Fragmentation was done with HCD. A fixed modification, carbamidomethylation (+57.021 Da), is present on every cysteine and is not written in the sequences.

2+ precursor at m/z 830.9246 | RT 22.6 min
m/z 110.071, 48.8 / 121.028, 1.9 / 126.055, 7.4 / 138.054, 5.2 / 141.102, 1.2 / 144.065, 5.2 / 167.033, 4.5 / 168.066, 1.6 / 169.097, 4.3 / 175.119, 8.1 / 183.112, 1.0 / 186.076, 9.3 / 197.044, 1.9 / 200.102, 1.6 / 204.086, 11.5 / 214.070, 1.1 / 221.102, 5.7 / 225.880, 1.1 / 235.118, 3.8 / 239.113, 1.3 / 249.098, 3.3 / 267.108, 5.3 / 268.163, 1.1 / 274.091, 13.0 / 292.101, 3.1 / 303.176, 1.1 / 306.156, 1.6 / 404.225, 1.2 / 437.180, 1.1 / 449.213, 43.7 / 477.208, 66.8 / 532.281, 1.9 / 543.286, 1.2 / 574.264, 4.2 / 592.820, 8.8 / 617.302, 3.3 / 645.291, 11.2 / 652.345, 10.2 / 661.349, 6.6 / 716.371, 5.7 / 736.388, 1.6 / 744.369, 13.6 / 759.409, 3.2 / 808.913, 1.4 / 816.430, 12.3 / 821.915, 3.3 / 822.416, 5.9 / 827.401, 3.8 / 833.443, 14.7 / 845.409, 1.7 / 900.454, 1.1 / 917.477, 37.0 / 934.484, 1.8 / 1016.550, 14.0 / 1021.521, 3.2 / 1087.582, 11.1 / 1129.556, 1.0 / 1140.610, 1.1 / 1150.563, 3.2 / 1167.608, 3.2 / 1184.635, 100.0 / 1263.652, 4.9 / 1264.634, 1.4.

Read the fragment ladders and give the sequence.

In neutral form, the 2+ precursor at m/z 830.9246 has a mass of 1659.835 Da.

From the C-terminus, the y series, with water plus one proton (19.018) as its origin:
y1 175.119: +156.101 = R
y2 303.176: +128.057 = Q
y3 404.225: +101.049 = T
y4 532.281: +128.056 = Q
y6 759.409: +227.128 = a gap, perhaps A + R, or L/I + N, or Q + V
y7 816.430: +57.021 = G
y8 917.477: +101.047 = T
y9 1016.550: +99.073 = V
y10 1087.582: +71.032 = A
y11 1184.635: +97.053 = P
From the end of the y ladder to the whole peptide (MH+): 476.21 = an unassigned stretch

The b series goes from the N-terminus, and its starting value is a proton (1.007):
b 477.208: +476.201 = an unassigned stretch
b 574.264: +97.056 = P
b 645.291: +71.027 = A
b 744.369: +99.078 = V
b 845.409: +101.040 = T
b 1129.556: +284.147 = a gap, perhaps F + H, or Q + R

That gives {476.201}PAVTG{227.128}QTQR; these steps do not settle the rest.

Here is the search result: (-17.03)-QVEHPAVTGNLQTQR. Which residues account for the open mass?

476.201 = (-17.03)-QVEH (calculated 476.202)
227.128 = NL (calculated 227.127)
Calculated mass 1659.833 Da; observed 1659.835 Da.

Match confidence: almost certain, 99%
Peak annotations: {"110.07": "imm H", "141.10": "internal PA-28", "169.10": "internal PA", "175.12": "y1", "183.11": "a2", "235.12": "internal HP", "239.11": "internal EH-28", "249.10": "internal EH-18", "267.11": "internal EH", "268.16": "internal PAV", "303.18": "y2", "306.16": "internal HPA", "404.23": "y3", "449.21": "a4", "477.21": "b4", "532.28": "y4", "574.26": "b5", "592.82": "y11^2", "617.30": "a6", "645.29": "b6", "652.35": "y12-18^2", "661.35": "y12^2", "716.37": "a7", "744.37": "b7", "759.41": "y6", "816.43": "y7", "821.92": "prec-18^2", "822.42": "prec-17^2", "827.40": "b8-18", "845.41": "b8", "900.45": "y8-17", "917.48": "y8", "1016.55": "y9", "1087.58": "y10", "1129.56": "b11", "1167.61": "y11-17", "1184.64": "y11"}